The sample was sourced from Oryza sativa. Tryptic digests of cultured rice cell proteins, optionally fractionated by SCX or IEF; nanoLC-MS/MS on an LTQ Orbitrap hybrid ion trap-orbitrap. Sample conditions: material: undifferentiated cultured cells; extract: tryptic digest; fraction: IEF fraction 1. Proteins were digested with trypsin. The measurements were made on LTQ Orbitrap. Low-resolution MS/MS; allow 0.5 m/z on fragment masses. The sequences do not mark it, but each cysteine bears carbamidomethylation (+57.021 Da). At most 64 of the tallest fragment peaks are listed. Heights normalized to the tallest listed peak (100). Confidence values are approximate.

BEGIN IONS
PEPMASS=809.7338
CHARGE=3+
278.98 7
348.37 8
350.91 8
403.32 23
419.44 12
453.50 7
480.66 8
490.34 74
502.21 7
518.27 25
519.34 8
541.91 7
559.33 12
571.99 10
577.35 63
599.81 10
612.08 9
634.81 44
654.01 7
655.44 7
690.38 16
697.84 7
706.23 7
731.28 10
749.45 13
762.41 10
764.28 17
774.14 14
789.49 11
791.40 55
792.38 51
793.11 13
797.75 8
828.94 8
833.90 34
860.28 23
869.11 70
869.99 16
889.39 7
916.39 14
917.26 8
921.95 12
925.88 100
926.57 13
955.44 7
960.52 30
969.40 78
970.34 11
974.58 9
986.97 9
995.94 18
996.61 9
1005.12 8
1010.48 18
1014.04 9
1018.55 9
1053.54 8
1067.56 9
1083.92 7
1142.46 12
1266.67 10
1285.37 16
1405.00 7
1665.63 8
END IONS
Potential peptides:
1) ENLDLSDLNASLPAAAAALSAEDR (probable, 90%)
Formula: C101H167N29O40; Intensity explained: 41%; Bond coverage: 9 of 23; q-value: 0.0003; Precursor neutral mass: 2426.180 Da; Stretches of unproven order: E1-L5, S6-L8, N9-L12, P13-A14, E22-R24
Peak identities: y4 at 490.34 | y5-18 at 559.33 | y12(2+) at 571.99 | y5 at 577.35 | b6-17 at 655.44 | y6 at 690.38 | y16(2+) at 764.28 | b16-18(2+) at 789.49 | b17(2+) at 833.90 | y19(2+) at 921.95 | b19(2+) at 925.88 | b20-18(2+) at 960.52 | b20(2+) at 969.40 | y10 at 974.58 | b21(2+) at 1005.12 | b10-18 at 1067.56